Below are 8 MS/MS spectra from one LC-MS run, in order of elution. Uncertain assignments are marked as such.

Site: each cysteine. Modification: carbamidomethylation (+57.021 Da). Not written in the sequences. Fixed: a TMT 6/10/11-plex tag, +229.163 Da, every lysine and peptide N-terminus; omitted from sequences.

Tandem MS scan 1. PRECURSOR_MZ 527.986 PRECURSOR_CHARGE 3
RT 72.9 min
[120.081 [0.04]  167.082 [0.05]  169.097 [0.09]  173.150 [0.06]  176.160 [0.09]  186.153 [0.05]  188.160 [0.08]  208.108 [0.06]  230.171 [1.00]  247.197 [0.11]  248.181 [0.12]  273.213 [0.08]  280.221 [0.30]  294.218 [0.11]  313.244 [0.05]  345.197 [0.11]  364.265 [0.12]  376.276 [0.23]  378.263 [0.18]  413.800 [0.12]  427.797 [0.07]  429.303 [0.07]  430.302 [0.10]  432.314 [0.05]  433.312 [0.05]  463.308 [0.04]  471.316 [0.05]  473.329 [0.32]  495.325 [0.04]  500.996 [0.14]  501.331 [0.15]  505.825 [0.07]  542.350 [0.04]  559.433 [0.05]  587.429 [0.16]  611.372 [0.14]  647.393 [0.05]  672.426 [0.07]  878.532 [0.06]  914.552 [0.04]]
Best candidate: KPAVSS(+79.97)PK with an M+1 precursor 90%
Observed mass: 1580.936 Da (M+1 peak)
Fragment ions:
[120.081 [0.04](?)  167.082 [0.05](?)  169.097 [0.09](?)  173.150 [0.06](?)  176.160 [0.09](?)  186.153 [0.05](?)  188.160 [0.08](?)  208.108 [0.06](?)  230.171 [1.00](tag ion)  247.197 [0.11](?)  248.181 [0.12](?)  273.213 [0.08](?)  280.221 [0.30](?)  294.218 [0.11](b_1++)  313.244 [0.05](?)  345.197 [0.11](?)  364.265 [0.12](?)  376.276 [0.23](y_1)  378.263 [0.18](b_3++)  413.800 [0.12](?)  427.797 [0.07](b_4++)  429.303 [0.07](?)  430.302 [0.10](?)  432.314 [0.05](?)  433.312 [0.05](?)  463.308 [0.04](?)  471.316 [0.05](b_5++)  473.329 [0.32](y_2)  495.325 [0.04](?)  500.996 [0.14](?)  501.331 [0.15](?)  505.825 [0.07](b_6-H3PO4++)  542.350 [0.04](y_3-H3PO4)  559.433 [0.05](a_1)  587.429 [0.16](b_1)  611.372 [0.14](?)  647.393 [0.05](?)  672.426 [0.07](?)  878.532 [0.06](?)  914.552 [0.04](?)]

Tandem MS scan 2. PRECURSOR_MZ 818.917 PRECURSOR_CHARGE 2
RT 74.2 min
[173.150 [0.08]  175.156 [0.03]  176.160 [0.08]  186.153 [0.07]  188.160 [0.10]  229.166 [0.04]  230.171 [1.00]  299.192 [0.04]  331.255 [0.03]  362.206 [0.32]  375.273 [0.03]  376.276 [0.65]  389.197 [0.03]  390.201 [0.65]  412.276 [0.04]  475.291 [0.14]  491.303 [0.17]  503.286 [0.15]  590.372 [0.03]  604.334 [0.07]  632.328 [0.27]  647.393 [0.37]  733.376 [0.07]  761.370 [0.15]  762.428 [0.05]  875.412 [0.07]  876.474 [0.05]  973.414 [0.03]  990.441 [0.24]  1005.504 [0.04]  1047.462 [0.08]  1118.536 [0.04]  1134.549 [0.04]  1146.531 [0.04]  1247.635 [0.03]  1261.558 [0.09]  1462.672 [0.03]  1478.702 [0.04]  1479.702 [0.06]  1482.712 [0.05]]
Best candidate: CLEENN(+0.98)GVDK 90%; else CIEENN(+0.98)GVDK 5%
The I/L forms fit the peaks equally well.
Observed mass: 1635.819 Da
Fragment ions for the first candidate:
[173.150 [0.08](?)  175.156 [0.03](?)  176.160 [0.08](?)  186.153 [0.07](?)  188.160 [0.10](?)  229.166 [0.04](?)  230.171 [1.00](tag ion)  299.192 [0.04](?)  331.255 [0.03](?)  362.206 [0.32](a_1)  375.273 [0.03](?)  376.276 [0.65](y_1)  389.197 [0.03](?)  390.201 [0.65](b_1)  412.276 [0.04](?)  475.291 [0.14](a_2)  491.303 [0.17](y_2)  503.286 [0.15](b_2)  590.372 [0.03](y_3)  604.334 [0.07](a_3)  632.328 [0.27](b_3)  647.393 [0.37](y_4)  733.376 [0.07](a_4)  761.370 [0.15](b_4)  762.428 [0.05](y_5)  875.412 [0.07](b_5)  876.474 [0.05](?)  973.414 [0.03](b_6-NH3)  990.441 [0.24](b_6)  1005.504 [0.04](y_7)  1047.462 [0.08](b_7)  1118.536 [0.04](a_8)  1134.549 [0.04](y_8)  1146.531 [0.04](b_8)  1247.635 [0.03](y_9)  1261.558 [0.09](b_9)  1462.672 [0.03](?)  1478.702 [0.04](?)  1479.702 [0.06](?)  1482.712 [0.05](?)]

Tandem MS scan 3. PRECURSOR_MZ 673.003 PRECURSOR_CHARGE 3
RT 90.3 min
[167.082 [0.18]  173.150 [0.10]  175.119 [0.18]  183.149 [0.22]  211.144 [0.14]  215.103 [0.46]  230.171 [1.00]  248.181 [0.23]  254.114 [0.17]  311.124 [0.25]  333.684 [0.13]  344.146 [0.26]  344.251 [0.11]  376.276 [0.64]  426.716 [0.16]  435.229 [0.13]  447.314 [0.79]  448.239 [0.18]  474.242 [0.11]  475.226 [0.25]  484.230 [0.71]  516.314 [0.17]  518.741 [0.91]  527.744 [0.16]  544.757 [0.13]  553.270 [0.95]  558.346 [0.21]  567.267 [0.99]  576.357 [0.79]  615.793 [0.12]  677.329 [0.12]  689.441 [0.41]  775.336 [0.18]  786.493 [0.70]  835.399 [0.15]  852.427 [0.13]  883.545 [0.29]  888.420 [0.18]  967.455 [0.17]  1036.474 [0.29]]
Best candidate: RFCTGDS(+79.97)PPLEAK with an M+1 precursor 80%; else something else 20%
Observed mass: 2015.987 Da (M+1 peak)
Fragment ions:
[167.082 [0.18](?)  173.150 [0.10](?)  175.119 [0.18](?)  183.149 [0.22](?)  211.144 [0.14](?)  215.103 [0.46](?)  230.171 [1.00](tag ion)  248.181 [0.23](?)  254.114 [0.17](?)  311.124 [0.25](?)  333.684 [0.13](?)  344.146 [0.26](?)  344.251 [0.11](?)  376.276 [0.64](y_1)  426.716 [0.16](?)  435.229 [0.13](?)  447.314 [0.79](y_2)  448.239 [0.18](?)  474.242 [0.11](?)  475.226 [0.25](b_6-NH3++)  484.230 [0.71](?)  516.314 [0.17](b_2-NH3)  518.741 [0.91](?)  527.744 [0.16](?)  544.757 [0.13](?)  553.270 [0.95](?)  558.346 [0.21](y_3-H2O)  567.267 [0.99](?)  576.357 [0.79](y_3)  615.793 [0.12](?)  677.329 [0.12](?)  689.441 [0.41](y_4)  775.336 [0.18](?)  786.493 [0.70](y_5)  835.399 [0.15](?)  852.427 [0.13](?)  883.545 [0.29](y_6)  888.420 [0.18](?)  967.455 [0.17](?)  1036.474 [0.29](?)]

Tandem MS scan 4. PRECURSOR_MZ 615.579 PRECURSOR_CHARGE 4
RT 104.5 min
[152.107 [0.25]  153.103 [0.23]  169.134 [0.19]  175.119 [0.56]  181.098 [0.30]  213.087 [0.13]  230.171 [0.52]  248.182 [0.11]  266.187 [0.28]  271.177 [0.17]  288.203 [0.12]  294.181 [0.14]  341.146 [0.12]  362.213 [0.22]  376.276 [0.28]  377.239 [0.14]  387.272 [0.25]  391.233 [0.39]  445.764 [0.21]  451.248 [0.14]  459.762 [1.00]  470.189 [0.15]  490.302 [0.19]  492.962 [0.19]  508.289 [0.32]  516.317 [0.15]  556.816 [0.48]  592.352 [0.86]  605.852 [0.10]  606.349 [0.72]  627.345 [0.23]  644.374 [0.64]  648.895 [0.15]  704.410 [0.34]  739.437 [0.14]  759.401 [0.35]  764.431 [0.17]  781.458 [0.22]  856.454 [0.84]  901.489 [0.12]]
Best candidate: FFTRHPPVLT(+79.97)PPDQEVIR with an M+1 precursor 99%
Observed mass: 2458.287 Da (M+1 peak)
Fragment ions:
[152.107 [0.25](?)  153.103 [0.23](?)  169.134 [0.19](?)  175.119 [0.56](y_1)  181.098 [0.30](?)  213.087 [0.13](internal PD)  230.171 [0.52](tag ion)  248.182 [0.11](?)  266.187 [0.28](?)  271.177 [0.17](y_2-NH3)  288.203 [0.12](y_2)  294.181 [0.14](internal PPV)  341.146 [0.12](internal PDQ)  362.213 [0.22](?)  376.276 [0.28](?)  377.239 [0.14](b_1)  387.272 [0.25](y_3)  391.233 [0.39](b_4++)  445.764 [0.21](?)  451.248 [0.14](b_5-NH3++)  459.762 [1.00](b_5++)  470.189 [0.15](internal PDQE)  490.302 [0.19](?)  492.962 [0.19](?)  508.289 [0.32](b_6++)  516.317 [0.15](y_4)  556.816 [0.48](b_7++)  592.352 [0.86](?)  605.852 [0.10](?)  606.349 [0.72](b_8++)  627.345 [0.23](y_5-NH3)  644.374 [0.64](y_5)  648.895 [0.15](?)  704.410 [0.34](b_10-H3PO4++)  739.437 [0.14](?)  759.401 [0.35](y_6)  764.431 [0.17](b_4-NH3)  781.458 [0.22](b_4)  856.454 [0.84](y_7)  901.489 [0.12](b_5-NH3)]

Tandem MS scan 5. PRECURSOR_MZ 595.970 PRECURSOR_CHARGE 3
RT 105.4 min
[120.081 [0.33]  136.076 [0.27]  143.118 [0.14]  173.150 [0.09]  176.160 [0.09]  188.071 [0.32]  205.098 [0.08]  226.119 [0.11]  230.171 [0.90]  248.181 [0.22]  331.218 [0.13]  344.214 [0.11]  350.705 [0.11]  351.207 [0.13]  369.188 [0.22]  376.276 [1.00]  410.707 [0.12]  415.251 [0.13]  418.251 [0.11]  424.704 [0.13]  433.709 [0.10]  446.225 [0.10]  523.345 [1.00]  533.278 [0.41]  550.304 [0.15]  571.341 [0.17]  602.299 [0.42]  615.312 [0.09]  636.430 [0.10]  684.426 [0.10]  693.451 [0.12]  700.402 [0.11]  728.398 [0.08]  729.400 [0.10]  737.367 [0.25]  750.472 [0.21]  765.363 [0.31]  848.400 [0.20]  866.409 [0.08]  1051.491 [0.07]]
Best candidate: TSN(+0.98)SY(+79.97)TAGGLFK with an M+1 precursor 75%; else something else 25%
Observed mass: 1784.888 Da (M+1 peak)
Fragment ions:
[120.081 [0.33](immonium F)  136.076 [0.27](immonium Y)  143.118 [0.14](?)  173.150 [0.09](?)  176.160 [0.09](?)  188.071 [0.32](?)  205.098 [0.08](?)  226.119 [0.11](?)  230.171 [0.90](tag ion)  248.181 [0.22](?)  331.218 [0.13](b_1)  344.214 [0.11](?)  350.705 [0.11](?)  351.207 [0.13](?)  369.188 [0.22](?)  376.276 [1.00](y_1)  410.707 [0.12](?)  415.251 [0.13](?)  418.251 [0.11](b_2)  424.704 [0.13](?)  433.709 [0.10](?)  446.225 [0.10](?)  523.345 [1.00](y_2)  533.278 [0.41](b_3)  550.304 [0.15](?)  571.341 [0.17](?)  602.299 [0.42](b_4-H2O)  615.312 [0.09](?)  636.430 [0.10](y_3)  684.426 [0.10](?)  693.451 [0.12](y_4)  700.402 [0.11](?)  728.398 [0.08](?)  729.400 [0.10](?)  737.367 [0.25](?)  750.472 [0.21](y_5)  765.363 [0.31](?)  848.400 [0.20](?)  866.409 [0.08](?)  1051.491 [0.07](?)]

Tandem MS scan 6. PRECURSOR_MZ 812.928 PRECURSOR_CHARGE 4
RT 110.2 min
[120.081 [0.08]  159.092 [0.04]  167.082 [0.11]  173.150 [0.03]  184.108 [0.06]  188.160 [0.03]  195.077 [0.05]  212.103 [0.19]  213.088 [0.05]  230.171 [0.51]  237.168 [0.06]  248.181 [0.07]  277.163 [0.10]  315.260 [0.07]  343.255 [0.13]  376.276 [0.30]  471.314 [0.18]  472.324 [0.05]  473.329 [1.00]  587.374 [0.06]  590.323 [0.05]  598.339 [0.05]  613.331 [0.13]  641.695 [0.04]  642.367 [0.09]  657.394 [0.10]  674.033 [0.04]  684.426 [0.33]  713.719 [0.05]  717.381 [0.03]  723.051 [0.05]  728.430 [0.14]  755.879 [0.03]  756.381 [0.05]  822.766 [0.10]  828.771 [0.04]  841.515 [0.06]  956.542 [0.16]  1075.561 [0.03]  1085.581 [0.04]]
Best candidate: LQWAIDEEELRRSLS(+79.97)ELADPNPK with an M+1 precursor 50%; else LQWAIDEEELRRS(+79.97)LSELADPNPK with an M+1 precursor 45%
Positional isomers that this scan does not fully resolve.
Observed mass: 3247.683 Da (M+1 peak)
Fragment ions for the first candidate:
[120.081 [0.08](?)  159.092 [0.04](immonium W)  167.082 [0.11](?)  173.150 [0.03](?)  184.108 [0.06](internal PN-CO)  188.160 [0.03](?)  195.077 [0.05](?)  212.103 [0.19](internal PN)  213.088 [0.05](internal DP)  230.171 [0.51](tag ion)  237.168 [0.06](y_2++)  248.181 [0.07](?)  277.163 [0.10](?)  315.260 [0.07](a_1)  343.255 [0.13](b_1)  376.276 [0.30](y_1)  471.314 [0.18](b_2)  472.324 [0.05](?)  473.329 [1.00](y_2)  587.374 [0.06](y_3)  590.323 [0.05](b_12+++)  598.339 [0.05](?)  613.331 [0.13](?)  641.695 [0.04](?)  642.367 [0.09](?)  657.394 [0.10](b_3)  674.033 [0.04](?)  684.426 [0.33](y_4)  713.719 [0.05](?)  717.381 [0.03](?)  723.051 [0.05](?)  728.430 [0.14](b_4)  755.879 [0.03](?)  756.381 [0.05](?)  822.766 [0.10](?)  828.771 [0.04](?)  841.515 [0.06](b_5)  956.542 [0.16](b_6)  1075.561 [0.03](?)  1085.581 [0.04](b_7)]

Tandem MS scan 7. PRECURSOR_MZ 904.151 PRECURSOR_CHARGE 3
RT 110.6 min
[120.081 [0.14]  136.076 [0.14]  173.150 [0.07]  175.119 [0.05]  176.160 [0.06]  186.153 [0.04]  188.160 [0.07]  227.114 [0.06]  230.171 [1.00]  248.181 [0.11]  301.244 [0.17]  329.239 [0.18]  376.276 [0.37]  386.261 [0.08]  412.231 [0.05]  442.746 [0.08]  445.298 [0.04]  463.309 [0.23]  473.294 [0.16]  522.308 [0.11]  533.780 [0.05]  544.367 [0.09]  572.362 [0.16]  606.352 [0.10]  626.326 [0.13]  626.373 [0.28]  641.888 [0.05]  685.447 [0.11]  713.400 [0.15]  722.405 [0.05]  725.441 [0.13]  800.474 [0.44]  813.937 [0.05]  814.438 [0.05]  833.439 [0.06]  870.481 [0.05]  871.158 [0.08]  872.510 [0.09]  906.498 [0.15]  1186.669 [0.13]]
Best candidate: VGSVLDSRVS(+79.97)VDSNLFVYSK with an M+1 precursor 95%
Observed mass: 2709.431 Da (M+1 peak)
Fragment ions:
[120.081 [0.14](immonium F)  136.076 [0.14](immonium Y)  173.150 [0.07](?)  175.119 [0.05](?)  176.160 [0.06](?)  186.153 [0.04](?)  188.160 [0.07](?)  227.114 [0.06](?)  230.171 [1.00](tag ion)  248.181 [0.11](?)  301.244 [0.17](a_1)  329.239 [0.18](b_1)  376.276 [0.37](y_1)  386.261 [0.08](b_2)  412.231 [0.05](?)  442.746 [0.08](?)  445.298 [0.04](a_3)  463.309 [0.23](y_2)  473.294 [0.16](b_3)  522.308 [0.11](b_8++)  533.780 [0.05](?)  544.367 [0.09](a_4)  572.362 [0.16](b_4)  606.352 [0.10](b_10-H3PO4++)  626.326 [0.13](?)  626.373 [0.28](y_3)  641.888 [0.05](?)  685.447 [0.11](b_5)  713.400 [0.15](b_12-H3PO4++)  722.405 [0.05](?)  725.441 [0.13](y_4)  800.474 [0.44](b_6)  813.937 [0.05](b_14-H3PO4++)  814.438 [0.05](b_14-H3PO4++ M+1)  833.439 [0.06](?)  870.481 [0.05](b_15-H3PO4++)  871.158 [0.08](parent-H3PO4+++)  872.510 [0.09](y_5)  906.498 [0.15](y_14-H3PO4++)  1186.669 [0.13](y_8)]

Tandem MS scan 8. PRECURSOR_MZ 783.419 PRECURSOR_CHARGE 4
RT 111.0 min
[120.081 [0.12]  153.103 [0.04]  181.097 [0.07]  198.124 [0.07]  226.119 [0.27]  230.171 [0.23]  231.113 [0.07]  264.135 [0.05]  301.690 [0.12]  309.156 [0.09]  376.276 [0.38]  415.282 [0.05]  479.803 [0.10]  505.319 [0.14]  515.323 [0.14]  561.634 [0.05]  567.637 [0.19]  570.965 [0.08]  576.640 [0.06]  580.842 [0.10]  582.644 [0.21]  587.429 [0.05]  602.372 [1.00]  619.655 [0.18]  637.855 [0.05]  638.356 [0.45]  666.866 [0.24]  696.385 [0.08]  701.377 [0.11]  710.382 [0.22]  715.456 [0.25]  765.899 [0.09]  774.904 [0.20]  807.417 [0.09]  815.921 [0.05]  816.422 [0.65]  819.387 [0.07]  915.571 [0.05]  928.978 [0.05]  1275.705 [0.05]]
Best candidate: KLEESCSGSVSSTYSHSALSVPK with an M+3 precursor 30%; else CNKVLFMSSEENQDFPTVGLK 5%; else something else 65%
The fragments do not clearly separate these candidates.
Observed mass: 3129.647 Da (M+3 peak)
Fragment ions for the first candidate:
[120.081 [0.12](?)  153.103 [0.04](?)  181.097 [0.07](?)  198.124 [0.07](?)  226.119 [0.27](?)  230.171 [0.23](tag ion)  231.113 [0.07](?)  264.135 [0.05](?)  301.690 [0.12](?)  309.156 [0.09](?)  376.276 [0.38](y_1)  415.282 [0.05](b_3++)  479.803 [0.10](b_4++)  505.319 [0.14](?)  515.323 [0.14](?)  561.634 [0.05](?)  567.637 [0.19](?)  570.965 [0.08](?)  576.640 [0.06](?)  580.842 [0.10](?)  582.644 [0.21](?)  587.429 [0.05](b_1)  602.372 [1.00](?)  619.655 [0.18](?)  637.855 [0.05](b_7-H2O++)  638.356 [0.45](b_7-H2O++ M+1)  666.866 [0.24](?)  696.385 [0.08](?)  701.377 [0.11](y_11-NH3++)  710.382 [0.22](?)  715.456 [0.25](?)  765.899 [0.09](?)  774.904 [0.20](?)  807.417 [0.09](?)  815.921 [0.05](?)  816.422 [0.65](?)  819.387 [0.07](?)  915.571 [0.05](?)  928.978 [0.05](?)  1275.705 [0.05](?)]

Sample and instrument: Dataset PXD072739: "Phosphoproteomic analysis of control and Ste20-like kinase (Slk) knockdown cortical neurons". Species of origin: Mus musculus. The study asks which phosphorylation sites in mouse cortical neurons depend on the kinase SLK. Cultured neurons were transduced with control or shRNA against Slk lentivirus (5 replicates each), TMT10plex-labelled, combined, phospho-enriched and fractionated, so each run holds all conditions mixed. Sample conditions: material: cultured cortical neurons; time: 14-15 days in vitro; medium: Basal Medium Eagle with B-27, FBS, glucose, L-glutamine; extract: phosphopeptide enrichment; mixed conditions: control vector (channels 126-128C) and Slk knockdown shRNA (channels 129N-131). The enzyme used for digestion was trypsin. Fragmentation was carried out by HCD, with Q Exactive as the instrument.